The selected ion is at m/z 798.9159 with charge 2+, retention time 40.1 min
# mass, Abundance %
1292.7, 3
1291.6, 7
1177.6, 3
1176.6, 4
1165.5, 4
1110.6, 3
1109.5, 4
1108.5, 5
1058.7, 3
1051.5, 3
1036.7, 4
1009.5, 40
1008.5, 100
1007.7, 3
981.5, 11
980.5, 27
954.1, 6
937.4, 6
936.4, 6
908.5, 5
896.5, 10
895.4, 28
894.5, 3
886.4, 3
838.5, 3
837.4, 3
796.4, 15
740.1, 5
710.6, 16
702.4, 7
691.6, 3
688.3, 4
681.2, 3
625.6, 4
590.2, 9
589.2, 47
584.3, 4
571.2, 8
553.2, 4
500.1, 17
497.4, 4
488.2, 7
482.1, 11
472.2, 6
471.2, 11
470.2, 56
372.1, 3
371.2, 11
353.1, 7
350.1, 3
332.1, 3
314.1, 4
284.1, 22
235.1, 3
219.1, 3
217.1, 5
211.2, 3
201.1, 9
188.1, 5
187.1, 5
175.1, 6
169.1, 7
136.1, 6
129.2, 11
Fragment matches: 219.1 is y(2) +EA | 589.2 is y(6) | 702.4 is y(7) +I | 497.4 is b(4) | 584.3 is b(5) +S | 796.4 is b(7) +PD | 895.4 is b(8) +V | 1008.5 is b(9) +I | 1176.6 is b(11) +PA | 1291.6 is b(12) +D | 201.1 is y(2)-H2O | 571.2 is y(6)-H2O | 129.2 is a(1) | 980.5 is a(9) | 590.2 is y(6) iso1 | 896.5 is b(8) iso1 | 1009.5 is b(9) iso1 | 1177.6 is b(11) iso1 | 1292.7 is b(12) iso1
Likeliest peptide: RIVQSPDVIPADSEA - 99%
Mods: none
Molecular formula: C68H113N19O25
Calculated mass: 1595.8155 Da
Share of listed intensity explained: 52%
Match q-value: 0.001

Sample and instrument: The digestion used trypsin. Note that the data were acquired on Orbitrap Fusion with HCD fragmentation. Fragments were measured at unit resolution, so match them within 0.5 m/z.